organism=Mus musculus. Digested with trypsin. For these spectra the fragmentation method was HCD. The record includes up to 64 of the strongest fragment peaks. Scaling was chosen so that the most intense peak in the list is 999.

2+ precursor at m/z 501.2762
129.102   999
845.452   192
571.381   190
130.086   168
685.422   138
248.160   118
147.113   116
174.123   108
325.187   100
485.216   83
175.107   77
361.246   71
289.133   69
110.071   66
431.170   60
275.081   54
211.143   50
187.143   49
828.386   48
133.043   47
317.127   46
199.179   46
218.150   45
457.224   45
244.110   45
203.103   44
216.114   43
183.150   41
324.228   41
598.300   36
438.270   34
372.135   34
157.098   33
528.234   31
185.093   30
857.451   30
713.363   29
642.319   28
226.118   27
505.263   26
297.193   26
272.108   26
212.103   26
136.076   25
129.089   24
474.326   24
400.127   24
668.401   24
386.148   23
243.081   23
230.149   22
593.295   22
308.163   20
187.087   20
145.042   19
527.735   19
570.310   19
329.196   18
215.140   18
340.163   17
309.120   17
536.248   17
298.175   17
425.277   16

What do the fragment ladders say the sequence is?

From precursor m/z 501.2762 and charge 2+, the neutral mass comes to 1000.538 Da.

From a start of water plus a proton (19.018), the y ions read from the C-terminal end:
y1 147.113: +128.095 = K
y2 248.160: +101.047 = T
y3 361.246: +113.086 = L/I
y4 474.326: +113.080 = L/I
y5 571.381: +97.055 = P
y6 685.422: +114.041 = N
y7 845.452: +160.030 = C(+57.02)
Delta mass, final y ion to intact peptide (MH+): 156.09 = V with the terminal +57.02

b series, reading in from the N-terminus, initial value a proton (1.007):
b1 157.098: +156.091 = V with the terminal +57.02
b2 317.127: +160.029 = C(+57.02)
b3 431.170: +114.043 = N

[Carbamidomethyl]-VC[Carbamidomethyl]NPIITK, calculated mass 1000.538 Da, is the peptide that was matched. Telling L from I takes more than these masses.

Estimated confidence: 90%
Peaks accounted for: 147.11 y1+; 248.16 y2+; 361.25 y3+; 474.33 y4+; 571.38 y5+; 685.42 y6+; 845.45 y7+; 157.10 b1+; 317.13 b2+; 431.17 b3+; 130.09 y1-NH3+; 230.15 y2-H2O+; 668.40 y6-NH3+; 129.10 a1+; 289.13 a2+; 183.15 int. PI-CO; 187.14 int. IT-CO; 211.14 int. PI; 212.10 int. NP; 215.14 int. IT; 275.08 int. C[Carbamidomethyl]N; 324.23 int. PII; 325.19 int. NPI; 372.14 int. C[Carbamidomethyl]NP; 425.28 int. PIIT; 438.27 int. NPII; 485.22 int. C[Carbamidomethyl]NPI; 133.04 C(cam) immonium